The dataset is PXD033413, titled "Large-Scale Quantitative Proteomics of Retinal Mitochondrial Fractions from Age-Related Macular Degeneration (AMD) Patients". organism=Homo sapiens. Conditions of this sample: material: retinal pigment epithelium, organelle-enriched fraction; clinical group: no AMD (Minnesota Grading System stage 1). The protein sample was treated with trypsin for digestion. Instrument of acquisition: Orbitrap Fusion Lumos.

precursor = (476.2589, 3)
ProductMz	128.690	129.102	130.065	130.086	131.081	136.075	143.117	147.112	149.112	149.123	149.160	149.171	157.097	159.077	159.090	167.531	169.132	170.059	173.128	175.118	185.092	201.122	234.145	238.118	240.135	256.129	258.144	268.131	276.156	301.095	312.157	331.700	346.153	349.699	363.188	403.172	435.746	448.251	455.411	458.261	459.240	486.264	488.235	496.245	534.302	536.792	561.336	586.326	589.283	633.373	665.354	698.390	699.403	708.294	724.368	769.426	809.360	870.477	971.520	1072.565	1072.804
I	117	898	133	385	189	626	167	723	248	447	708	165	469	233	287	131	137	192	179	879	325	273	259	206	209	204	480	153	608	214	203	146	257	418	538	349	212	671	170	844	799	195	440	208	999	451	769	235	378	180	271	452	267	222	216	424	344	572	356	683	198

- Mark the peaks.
  y_1 175.118; y_5 561.336; y_10 1072.565; y_4 448.251; y_8 870.477; internal SAV 258.144; a_2 157.097; y_6 698.390; y_10^2 536.792; y_7 769.426; y_6^2 349.699; y_9 971.520; b_2 185.092; y_13^2 665.354; y_11^2 586.326; y_8^2 435.746; internal SAV-H2O 240.135; b_3-H2O 238.118; b_3 256.129; y_9^2 486.264

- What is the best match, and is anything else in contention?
  PSAVTTTAHLATTR
Estimated confidence: 0.99